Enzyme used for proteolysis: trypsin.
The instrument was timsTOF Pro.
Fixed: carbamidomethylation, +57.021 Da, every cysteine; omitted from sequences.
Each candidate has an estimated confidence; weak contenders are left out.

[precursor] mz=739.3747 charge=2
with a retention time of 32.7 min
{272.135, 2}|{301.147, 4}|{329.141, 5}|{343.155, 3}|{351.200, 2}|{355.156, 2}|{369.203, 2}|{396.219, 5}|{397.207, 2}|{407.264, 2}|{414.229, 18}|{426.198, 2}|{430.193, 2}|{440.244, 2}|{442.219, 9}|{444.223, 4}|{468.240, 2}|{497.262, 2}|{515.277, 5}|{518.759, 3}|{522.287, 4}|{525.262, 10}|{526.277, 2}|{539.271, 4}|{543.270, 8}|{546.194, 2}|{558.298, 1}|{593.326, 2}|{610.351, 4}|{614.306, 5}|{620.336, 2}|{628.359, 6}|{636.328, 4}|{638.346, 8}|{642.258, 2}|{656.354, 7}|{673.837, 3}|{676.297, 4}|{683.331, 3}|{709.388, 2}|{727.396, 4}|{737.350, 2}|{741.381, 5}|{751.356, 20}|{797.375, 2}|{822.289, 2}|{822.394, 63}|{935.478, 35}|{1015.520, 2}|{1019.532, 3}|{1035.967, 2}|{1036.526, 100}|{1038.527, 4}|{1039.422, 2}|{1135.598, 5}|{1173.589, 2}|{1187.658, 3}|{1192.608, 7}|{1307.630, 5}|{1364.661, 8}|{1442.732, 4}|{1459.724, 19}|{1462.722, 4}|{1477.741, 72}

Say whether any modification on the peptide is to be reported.
No modification to report.

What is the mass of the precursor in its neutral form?
In daltons, 1476.735, from (m/z − 1.00728) × 2.

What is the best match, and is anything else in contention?
LGDGVTIADNDFLK, high

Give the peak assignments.
407.264 → y3 +FLK
522.287 → y4 +D
636.328 → y5 +N
751.356 → y6 +D
822.394 → y7 +A
935.478 → y8 +I
468.240 → y8^2
1036.526 → y9 +T
518.759 → y9^2
1135.598 → y10 +V
1192.608 → y11 +G
1307.630 → y12 +D
1364.661 → y13 +G
343.155 → b4
442.219 → b5 +V
543.270 → b6 +T
656.354 → b7 +I
727.396 → b8 +A
673.837 → y13-H2O^2
525.262 → b6-H2O
638.346 → b7-H2O
709.388 → b8-H2O
414.229 → a5
515.277 → a6
628.359 → a7
1477.741 → precursor
329.141 → internal-GDGV

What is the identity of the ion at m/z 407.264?
The peak at m/z 407.264 comes from y3, that is, the last 3 residues (FLK), charge 1+.

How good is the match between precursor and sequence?
The calculated m/z is 739.3803, so the error is -7.6 ppm.